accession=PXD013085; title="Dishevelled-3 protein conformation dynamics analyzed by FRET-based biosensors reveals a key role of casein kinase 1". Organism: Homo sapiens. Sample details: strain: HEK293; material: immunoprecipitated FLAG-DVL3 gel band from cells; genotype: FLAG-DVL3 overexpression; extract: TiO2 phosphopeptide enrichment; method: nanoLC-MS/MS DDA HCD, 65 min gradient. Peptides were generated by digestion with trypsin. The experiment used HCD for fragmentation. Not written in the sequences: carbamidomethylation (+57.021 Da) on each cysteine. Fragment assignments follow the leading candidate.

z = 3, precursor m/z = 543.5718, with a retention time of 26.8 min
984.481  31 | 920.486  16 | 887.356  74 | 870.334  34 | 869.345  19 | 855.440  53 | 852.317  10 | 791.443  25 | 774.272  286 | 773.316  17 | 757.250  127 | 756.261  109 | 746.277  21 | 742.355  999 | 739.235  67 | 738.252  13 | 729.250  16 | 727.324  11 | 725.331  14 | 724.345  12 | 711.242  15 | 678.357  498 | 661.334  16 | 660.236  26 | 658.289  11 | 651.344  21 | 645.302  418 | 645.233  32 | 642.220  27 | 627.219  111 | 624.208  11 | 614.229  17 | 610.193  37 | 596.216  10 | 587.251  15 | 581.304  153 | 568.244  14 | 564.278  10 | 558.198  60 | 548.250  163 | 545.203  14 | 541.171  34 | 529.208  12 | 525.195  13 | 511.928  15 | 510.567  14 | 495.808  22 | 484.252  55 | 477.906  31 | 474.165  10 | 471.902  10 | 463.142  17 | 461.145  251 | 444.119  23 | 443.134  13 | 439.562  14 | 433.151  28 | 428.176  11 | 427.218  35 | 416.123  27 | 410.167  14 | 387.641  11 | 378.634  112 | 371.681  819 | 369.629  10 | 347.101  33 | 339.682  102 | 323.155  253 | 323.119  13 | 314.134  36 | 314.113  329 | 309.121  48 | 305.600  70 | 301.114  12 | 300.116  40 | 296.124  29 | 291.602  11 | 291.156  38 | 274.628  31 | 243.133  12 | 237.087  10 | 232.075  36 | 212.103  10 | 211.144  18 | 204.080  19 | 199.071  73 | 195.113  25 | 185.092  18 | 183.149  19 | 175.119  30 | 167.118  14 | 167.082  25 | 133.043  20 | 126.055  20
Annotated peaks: 175.119 [y1 +R], 548.250 [y4 +PM(ox)E], 274.628 [y4++], 645.302 [y5 +P], 323.155 [y5++], 742.355 [y6 +P], 371.681 [y6++], 855.440 [y7 +L], 984.481 [y8 +E], 232.075 [b2 +CA], 347.101 [b3 +D], 461.145 [b4 +N], 558.198 [b5 +P], 645.233 [b6 +S], 774.272 [b7 +E], 887.356 [b8 +L], 484.252 [y4-CH4SO], 581.304 [y5-CH4SO], 291.156 [y5-CH4SO++], 678.357 [y6-CH4SO], 724.345 [y6-H2O], 725.331 [y6-NH3], 339.682 [y6-CH4SO++], 791.443 [y7-CH4SO], 920.486 [y8-CH4SO], 443.134 [b4-H2O], 444.119 [b4-NH3], 541.171 [b5-NH3], 627.219 [b6-H2O], 756.261 [b7-H2O], 757.250 [b7-NH3], 869.345 [b8-H2O], 870.334 [b8-NH3], 133.043 [a1], 204.080 [a2], 433.151 [a4], 746.277 [a7], 167.082 [int. PS-H2O], 167.118 [int. PP-CO], 183.149 [int. LP-CO], 185.092 [int. PS], 195.113 [int. PP], 211.144 [int. LP], 212.103 [int. NP], 243.133 [int. EL], 296.124 [int. PSE-H2O], 301.114 [int. ADN], 314.134 [int. PSE], 427.218 [int. PSEL], 428.176 [int. NPSE], 568.244 [int. PPPM(ox)E]
Sequence: CADNPSELPPPM(ox)ER
Reliability: confident
Modifications: oxidation on M12 | Theoretical neutral mass: 1627.6970 Da | Precursor mass error: -2.1 ppm | Bond coverage: 10 of 13 | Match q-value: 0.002 | Cleavage: one end was not made by the enzyme | Order not fixed by the main ion series: C1-A2, P11-E13